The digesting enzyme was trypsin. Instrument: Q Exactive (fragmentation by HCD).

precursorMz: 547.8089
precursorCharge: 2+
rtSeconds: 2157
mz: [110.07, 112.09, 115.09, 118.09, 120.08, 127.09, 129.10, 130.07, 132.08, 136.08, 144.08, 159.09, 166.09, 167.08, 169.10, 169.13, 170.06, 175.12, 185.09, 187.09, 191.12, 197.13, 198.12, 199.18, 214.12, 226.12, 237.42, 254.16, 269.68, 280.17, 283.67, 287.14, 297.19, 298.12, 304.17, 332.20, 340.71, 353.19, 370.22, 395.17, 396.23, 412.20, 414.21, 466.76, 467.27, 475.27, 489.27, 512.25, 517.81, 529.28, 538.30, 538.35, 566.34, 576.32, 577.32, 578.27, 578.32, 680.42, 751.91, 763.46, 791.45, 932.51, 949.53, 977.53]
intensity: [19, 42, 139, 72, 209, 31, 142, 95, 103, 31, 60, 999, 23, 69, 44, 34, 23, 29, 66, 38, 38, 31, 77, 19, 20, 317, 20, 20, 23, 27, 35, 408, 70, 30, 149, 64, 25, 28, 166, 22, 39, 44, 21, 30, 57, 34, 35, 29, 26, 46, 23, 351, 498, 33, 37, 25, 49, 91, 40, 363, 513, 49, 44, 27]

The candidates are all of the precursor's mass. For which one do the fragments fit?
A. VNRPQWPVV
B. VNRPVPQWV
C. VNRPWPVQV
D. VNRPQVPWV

B

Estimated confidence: very high, 99%
Assignments: 112.09 imm. R-NH3 | 118.09 y1 | 159.09 imm. W | 169.13 int(PV-CO) | 197.13 int(PV) | 198.12 int(PQ-CO) | 214.12 b2 | 226.12 int(PQ) | 254.16 int(RP) | 283.67 b5^2+ | 304.17 y2 | 332.20 b6^2+ | 353.19 b3-NH3 | 370.22 b3 | 396.23 b7^2+ | 412.20 int(PQW) | 414.21 y3-H2O | 467.27 b4 | 489.27 b8^2+ | 512.25 y4-NH3 | 529.28 y4 | 538.35 a5 | 566.34 b5 | 763.46 a7 | 791.45 b7 | 949.53 a8 | 977.53 b8